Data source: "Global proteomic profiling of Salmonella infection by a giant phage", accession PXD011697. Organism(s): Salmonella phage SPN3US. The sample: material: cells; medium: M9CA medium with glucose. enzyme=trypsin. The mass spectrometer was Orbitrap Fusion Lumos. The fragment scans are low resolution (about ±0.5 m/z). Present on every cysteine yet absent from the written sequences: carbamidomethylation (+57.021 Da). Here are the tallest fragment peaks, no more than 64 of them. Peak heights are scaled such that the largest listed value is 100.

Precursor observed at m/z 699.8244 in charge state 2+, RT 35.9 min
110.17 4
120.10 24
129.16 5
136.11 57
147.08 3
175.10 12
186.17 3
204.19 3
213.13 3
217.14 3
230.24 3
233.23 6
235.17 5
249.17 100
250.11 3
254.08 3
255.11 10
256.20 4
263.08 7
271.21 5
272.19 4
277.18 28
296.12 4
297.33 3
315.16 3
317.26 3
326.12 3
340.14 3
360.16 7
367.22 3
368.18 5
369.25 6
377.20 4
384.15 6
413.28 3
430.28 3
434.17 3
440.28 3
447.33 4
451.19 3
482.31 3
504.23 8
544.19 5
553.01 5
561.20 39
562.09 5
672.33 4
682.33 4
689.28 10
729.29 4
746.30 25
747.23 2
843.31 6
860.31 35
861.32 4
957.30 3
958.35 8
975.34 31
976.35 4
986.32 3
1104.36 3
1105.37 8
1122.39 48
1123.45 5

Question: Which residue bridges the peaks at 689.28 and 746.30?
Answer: Taking the difference yields 57.02, in agreement with glycine (G), residue mass 57.02.

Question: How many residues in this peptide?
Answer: 13 residues in total.

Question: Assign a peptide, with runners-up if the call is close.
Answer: YIFDNGQGGSGQR
How sure: 99%

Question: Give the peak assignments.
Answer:
ion	m/z
imm. F	120.10
y1	175.10
a2	249.17
b2	277.18
y3	360.16
y5	504.23
y6-NH3	544.19
y6	561.20
y6 isotope	562.09
y7-NH3	672.33
y7	689.28
y8-NH3	729.29
y8	746.30
y8 isotope	747.23
y9-NH3	843.31
y9	860.31
y9 isotope	861.32
y10-H2O	957.30
y10-NH3	958.35
y10	975.34
y10 isotope	976.35
y11-H2O	1104.36
y11-NH3	1105.37
y11	1122.39
y11 isotope	1123.45

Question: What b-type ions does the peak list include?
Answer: b2.

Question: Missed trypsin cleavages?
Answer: It has none.

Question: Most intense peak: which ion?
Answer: At m/z 249.17 the ion is a2, which denotes the first 2 residues (YI), charge 1+, minus CO.

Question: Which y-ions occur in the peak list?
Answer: y1, y3, y5, y6, y7, y8, y9, y10 and y11.